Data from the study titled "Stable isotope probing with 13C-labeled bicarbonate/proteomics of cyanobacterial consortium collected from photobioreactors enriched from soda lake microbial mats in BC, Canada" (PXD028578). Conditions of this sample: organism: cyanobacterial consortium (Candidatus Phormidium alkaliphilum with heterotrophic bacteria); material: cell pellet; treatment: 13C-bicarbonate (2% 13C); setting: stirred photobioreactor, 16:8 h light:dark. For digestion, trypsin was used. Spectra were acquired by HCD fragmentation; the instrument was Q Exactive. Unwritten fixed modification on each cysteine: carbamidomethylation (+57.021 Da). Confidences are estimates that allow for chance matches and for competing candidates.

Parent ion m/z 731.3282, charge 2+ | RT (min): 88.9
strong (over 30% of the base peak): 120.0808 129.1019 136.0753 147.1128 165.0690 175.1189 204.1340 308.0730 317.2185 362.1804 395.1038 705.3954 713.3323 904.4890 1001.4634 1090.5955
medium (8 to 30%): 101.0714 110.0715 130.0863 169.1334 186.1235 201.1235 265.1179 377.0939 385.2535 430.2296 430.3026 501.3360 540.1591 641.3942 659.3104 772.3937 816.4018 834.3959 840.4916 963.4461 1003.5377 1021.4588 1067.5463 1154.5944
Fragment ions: 147.11 = y1 +K | 204.13 = y2 +G | 317.22 = y3 +L | 430.30 = y4 +L | 501.34 = y5 +A | 705.40 = y7 +GM[Oxidation] | 904.49 = y9 +AQ | 1067.55 = y10 +Y | 1154.59 = y11 +S | 308.07 = b2 +M[Oxidation]C | 395.10 = b3 +S | 129.10 = y1-H2O | 130.09 = y1-NH3 | 186.12 = y2-H2O | 641.39 = y7-CH4SO | 840.49 = y9-CH4SO | 377.09 = b3-H2O | 540.16 = b4-H2O | 101.07 = Imm-Q | 136.08 = Imm-Y
Putative peptide: M[Oxidation]CSYAQGM[Oxidation]ALLGK
ID confidence: 0.99
Runners-up: none
Modifications: oxidation on M1 and oxidation on M8 | Chemical formula: C60H100N16O20S3 | Theoretical neutral mass: 1460.6462 Da | Matched intensity: 52% | Cleavages seen: 9 of 12 | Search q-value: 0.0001 | Observed mass: 1460.642 Da